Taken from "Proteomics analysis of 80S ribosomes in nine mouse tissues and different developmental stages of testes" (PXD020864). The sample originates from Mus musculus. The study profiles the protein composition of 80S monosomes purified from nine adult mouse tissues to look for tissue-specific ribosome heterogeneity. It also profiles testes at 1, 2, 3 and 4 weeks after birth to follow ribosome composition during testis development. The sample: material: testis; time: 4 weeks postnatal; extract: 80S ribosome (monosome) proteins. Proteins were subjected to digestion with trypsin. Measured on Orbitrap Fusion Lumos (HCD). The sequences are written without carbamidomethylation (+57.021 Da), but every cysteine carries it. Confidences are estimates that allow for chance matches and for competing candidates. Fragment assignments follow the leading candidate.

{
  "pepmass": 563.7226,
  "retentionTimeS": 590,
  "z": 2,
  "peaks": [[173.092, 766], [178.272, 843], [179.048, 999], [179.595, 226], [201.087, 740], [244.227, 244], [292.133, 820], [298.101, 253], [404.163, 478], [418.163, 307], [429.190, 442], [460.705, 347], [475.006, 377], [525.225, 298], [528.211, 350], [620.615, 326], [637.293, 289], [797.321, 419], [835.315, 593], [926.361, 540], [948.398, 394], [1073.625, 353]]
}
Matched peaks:
- 179.048: y1+ +C
- 292.133: y2+ +L
- 429.190: y3+ +H
- 637.293: y5+ +HA
- 797.321: y6+ +C
- 926.361: y7+ +E
- 528.211: y8++ +E
- 201.087: b2+ +AE
- 835.315: b7+
- 418.163: b7++
- 948.398: b8+ +L
- 173.092: a2+
Assignment: AEECHAHLC
ID confidence: near certain
Chemical formula: C44H67N15O16S2
Bond coverage: 7 of 8
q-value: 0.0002
Protein: Intercellular adhesion molecule 1 (Tcam1, Q99NB3)
Organism: Mus musculus
Precursor neutral mass: 1125.431 Da
Residues whose order the peaks leave open: H5-A6